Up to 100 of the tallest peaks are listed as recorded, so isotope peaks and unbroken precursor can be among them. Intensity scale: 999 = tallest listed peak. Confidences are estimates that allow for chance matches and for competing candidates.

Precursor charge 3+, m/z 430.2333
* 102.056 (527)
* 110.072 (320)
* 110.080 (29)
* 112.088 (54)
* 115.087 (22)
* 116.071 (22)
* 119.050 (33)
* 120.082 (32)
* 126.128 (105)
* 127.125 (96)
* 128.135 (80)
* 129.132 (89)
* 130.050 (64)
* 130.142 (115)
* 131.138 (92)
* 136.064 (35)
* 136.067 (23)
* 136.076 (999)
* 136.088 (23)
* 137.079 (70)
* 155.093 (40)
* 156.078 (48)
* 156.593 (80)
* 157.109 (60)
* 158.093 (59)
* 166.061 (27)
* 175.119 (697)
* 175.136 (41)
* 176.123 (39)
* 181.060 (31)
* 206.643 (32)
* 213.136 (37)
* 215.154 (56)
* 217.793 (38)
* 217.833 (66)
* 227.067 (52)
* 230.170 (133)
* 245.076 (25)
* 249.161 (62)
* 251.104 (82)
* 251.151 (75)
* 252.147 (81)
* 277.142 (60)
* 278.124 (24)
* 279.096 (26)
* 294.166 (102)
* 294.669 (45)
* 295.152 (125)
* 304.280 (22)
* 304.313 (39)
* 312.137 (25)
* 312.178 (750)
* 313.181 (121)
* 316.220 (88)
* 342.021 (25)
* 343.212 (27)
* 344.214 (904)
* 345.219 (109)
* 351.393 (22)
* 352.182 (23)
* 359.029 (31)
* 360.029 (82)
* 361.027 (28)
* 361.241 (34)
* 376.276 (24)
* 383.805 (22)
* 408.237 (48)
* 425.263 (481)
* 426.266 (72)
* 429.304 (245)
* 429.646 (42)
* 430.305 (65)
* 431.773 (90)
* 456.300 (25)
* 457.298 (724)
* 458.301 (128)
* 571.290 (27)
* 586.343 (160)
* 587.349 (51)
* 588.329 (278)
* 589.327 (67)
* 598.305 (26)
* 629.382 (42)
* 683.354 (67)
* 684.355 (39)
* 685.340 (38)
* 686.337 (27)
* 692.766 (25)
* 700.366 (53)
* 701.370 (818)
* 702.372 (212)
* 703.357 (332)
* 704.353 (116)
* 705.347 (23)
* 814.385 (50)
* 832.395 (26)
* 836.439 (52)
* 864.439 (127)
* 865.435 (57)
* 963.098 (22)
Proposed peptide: [+229.1629]-NIEDYIHR, probability 0.99
Elemental formula: C54[13C]4H90N15[15N]O17 | Calculated monoisotopic mass: 1287.6774 Da | Precursor mass error: +0.5 ppm | Backbone bonds with an ion: 7 of 7 | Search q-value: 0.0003 | Source protein: Probable ATP-dependent RNA helicase DDX23 (Ddx23, A6KC96) | Location: 743-750 | Organism: Rattus norvegicus | Precursor neutral mass: 1287.678 Da | Order taken from the database: none
Interpreted peaks:
| m/z | ion |
|---|---|
| 102.06 | E immonium |
| 110.07 | H immonium |
| 112.09 | R-NH3 immonium |
| 126.13 | reporter ion |
| 127.13 | reporter ion |
| 128.14 | reporter ion |
| 129.13 | reporter ion |
| 130.14 | reporter ion |
| 131.14 | reporter ion |
| 136.08 | Y immonium |
| 137.08 | Y immonium isotope |
| 156.59 | y2++ |
| 157.11 | y1-H2O+ |
| 158.09 | y1-NH3+ |
| 175.12 | y1+ |
| 176.12 | y1+ isotope |
| 213.14 | y3++ |
| 227.07 | internal-ED-H2O |
| 230.17 | tag ion |
| 245.08 | internal-ED |
| 251.10 | internal-DY-CO |
| 251.15 | internal-IH |
| 279.10 | internal-DY |
| 294.17 | y2-H2O+ |
| 295.15 | y2-NH3+ |
| 312.18 | y2+ |
| 313.18 | y2+ isotope |
| 316.22 | a1+ |
| 344.21 | b1+ |
| 345.22 | b1+ isotope |
| 352.18 | y5++ |
| 408.24 | y3-NH3+ |
| 425.26 | y3+ |
| 426.27 | y3+ isotope |
| 457.30 | b2+ |
| 458.30 | b2+ isotope |
| 586.34 | b3+ |
| 587.35 | b3+ isotope |
| 588.33 | y4+ |
| 589.33 | y4+ isotope |
| 683.35 | b4-H2O+ |
| 684.36 | b4-H2O+ isotope |
| 685.34 | y5-H2O+ |
| 686.34 | y5-H2O+ isotope |
| 701.37 | b4+ |
| 702.37 | b4+ isotope |
| 703.36 | y5+ |
| 814.39 | y6-H2O+ |
| 832.40 | y6+ |
| 836.44 | a5+ |
| 864.44 | b5+ |
| 865.44 | b5+ isotope |

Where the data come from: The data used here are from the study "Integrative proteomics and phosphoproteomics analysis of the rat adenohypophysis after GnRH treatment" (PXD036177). Sample origin: Rattus norvegicus. For digestion, trypsin was used. Fragmentation was carried out by HCD, with Q Exactive HF as the instrument.